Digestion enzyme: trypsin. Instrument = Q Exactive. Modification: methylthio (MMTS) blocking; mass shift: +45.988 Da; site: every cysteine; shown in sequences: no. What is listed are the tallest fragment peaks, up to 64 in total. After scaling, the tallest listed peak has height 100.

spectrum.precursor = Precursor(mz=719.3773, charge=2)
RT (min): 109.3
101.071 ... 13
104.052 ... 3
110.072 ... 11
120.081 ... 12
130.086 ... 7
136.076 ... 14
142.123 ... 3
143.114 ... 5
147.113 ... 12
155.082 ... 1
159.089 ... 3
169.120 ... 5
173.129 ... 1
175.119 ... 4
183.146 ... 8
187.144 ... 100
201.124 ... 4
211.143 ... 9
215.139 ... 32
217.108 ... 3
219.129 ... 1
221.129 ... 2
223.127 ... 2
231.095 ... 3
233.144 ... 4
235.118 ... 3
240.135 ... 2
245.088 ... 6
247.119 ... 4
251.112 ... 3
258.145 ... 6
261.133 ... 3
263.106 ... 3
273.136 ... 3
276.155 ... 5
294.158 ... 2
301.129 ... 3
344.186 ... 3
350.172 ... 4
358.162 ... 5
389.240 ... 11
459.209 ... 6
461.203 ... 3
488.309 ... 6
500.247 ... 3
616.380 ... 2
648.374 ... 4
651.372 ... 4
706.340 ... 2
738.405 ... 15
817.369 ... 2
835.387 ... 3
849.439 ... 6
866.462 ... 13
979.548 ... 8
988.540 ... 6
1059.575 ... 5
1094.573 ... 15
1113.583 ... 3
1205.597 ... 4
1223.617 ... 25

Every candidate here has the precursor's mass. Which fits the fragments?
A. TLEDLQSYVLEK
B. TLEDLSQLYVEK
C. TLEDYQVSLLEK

TLEDLQSYVLEK, labeled A.

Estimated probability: 0.99
Fragment ions: a2 187.144, b2 215.139, y10 1223.617, y9 1094.573, y6 738.405, immonium Y 136.076, immonium Q 101.071, y7 866.462, y1 147.113, y3 389.240, y8 979.548, y1-NH3 130.086, y4 488.309, y2-H2O 258.145, b4 459.209, y7-NH3 849.439, internal LED 358.162, y2 276.155, y5 651.372, y10-H2O 1205.597, internal SYV 350.172, b3 344.186